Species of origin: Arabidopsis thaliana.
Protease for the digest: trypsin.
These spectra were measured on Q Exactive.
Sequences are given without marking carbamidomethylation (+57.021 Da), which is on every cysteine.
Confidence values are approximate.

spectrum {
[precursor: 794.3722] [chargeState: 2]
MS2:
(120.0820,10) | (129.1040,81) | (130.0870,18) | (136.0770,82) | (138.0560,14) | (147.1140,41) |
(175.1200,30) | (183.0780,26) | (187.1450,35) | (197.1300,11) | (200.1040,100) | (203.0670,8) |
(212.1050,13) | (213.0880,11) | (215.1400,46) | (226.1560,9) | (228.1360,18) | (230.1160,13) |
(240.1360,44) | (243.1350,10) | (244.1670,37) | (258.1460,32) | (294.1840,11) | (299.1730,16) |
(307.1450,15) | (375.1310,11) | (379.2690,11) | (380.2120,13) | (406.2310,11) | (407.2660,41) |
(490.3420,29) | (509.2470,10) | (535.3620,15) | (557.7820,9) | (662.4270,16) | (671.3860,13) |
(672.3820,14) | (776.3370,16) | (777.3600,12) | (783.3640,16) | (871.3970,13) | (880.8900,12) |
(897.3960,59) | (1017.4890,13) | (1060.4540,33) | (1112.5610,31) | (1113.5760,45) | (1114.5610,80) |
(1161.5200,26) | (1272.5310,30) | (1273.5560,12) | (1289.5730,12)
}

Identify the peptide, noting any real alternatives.
AQVQTYGGDFDSATK
Estimated probability: 99%

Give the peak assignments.
b2 = 200.1040 | immonium Y = 136.0770 | y1-H2O = 129.1040 | y9 = 897.3960 | y1 = 147.1140 | y10 = 1060.4540 | y12-NH3 = 1272.5310 | b2-NH3 = 183.0780 | y11 = 1161.5200 | y1-NH3 = 130.0870 | b3 = 299.1730 | y7 = 783.3640 | y12 = 1289.5730 | y4 = 406.2310 | immonium F = 120.0820

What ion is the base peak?
Identity of m/z 200.1040: b2 - the first 2 residues (AQ), charge 1+.

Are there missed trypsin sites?
No missed sites.

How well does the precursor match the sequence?
Calculated m/z: 794.3679; error: +5.4 ppm.